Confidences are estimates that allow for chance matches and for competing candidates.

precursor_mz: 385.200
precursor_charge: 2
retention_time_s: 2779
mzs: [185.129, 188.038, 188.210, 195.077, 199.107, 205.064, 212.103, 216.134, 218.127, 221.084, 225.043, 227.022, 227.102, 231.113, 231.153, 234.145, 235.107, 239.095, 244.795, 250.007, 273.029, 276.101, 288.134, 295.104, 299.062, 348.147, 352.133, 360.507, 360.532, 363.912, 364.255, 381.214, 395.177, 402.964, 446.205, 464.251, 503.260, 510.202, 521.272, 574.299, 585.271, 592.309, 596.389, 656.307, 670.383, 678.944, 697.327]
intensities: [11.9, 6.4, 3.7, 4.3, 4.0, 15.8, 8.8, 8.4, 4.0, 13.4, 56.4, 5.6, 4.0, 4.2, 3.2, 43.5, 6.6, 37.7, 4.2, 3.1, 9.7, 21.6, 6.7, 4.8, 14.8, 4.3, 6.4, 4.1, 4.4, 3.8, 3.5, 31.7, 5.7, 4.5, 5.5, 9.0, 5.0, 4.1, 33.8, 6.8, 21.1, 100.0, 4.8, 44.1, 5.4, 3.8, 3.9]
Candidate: IAGM[Oxidation]FSK
Probability: 0.99
PTMs: oxidation on M4; Elemental formula: C34H56N8O10S; Source protein: Demethylmenaquinone methyltransferase (menG, Q8KF69); Neutral mass: 768.385 Da
Peaks accounted for: {"y2 +SK": 234.15, "y3 +F": 381.21, "y5 +GM[Oxidation]": 585.27, "y6 +A": 656.31, "b2 +IA": 185.13, "y2-H2O": 216.13, "y4-CH4SO": 464.25, "y5-CH4SO": 521.27, "y6-CH4SO": 592.31, "internal AGM[Oxidation]": 276.10, "internal GM[Oxidation]F": 352.13}

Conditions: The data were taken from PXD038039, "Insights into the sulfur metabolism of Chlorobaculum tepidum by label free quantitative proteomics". Organism of origin: Chlorobaculum tepidum TLS. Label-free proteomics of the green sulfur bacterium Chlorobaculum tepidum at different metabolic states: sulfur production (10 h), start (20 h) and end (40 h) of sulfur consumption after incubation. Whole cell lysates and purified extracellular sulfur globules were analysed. Sample conditions: material: whole cell lysate; time: 20 hours post incubation. Proteins were cut into peptides with trypsin. The experiment used HCD for fragmentation.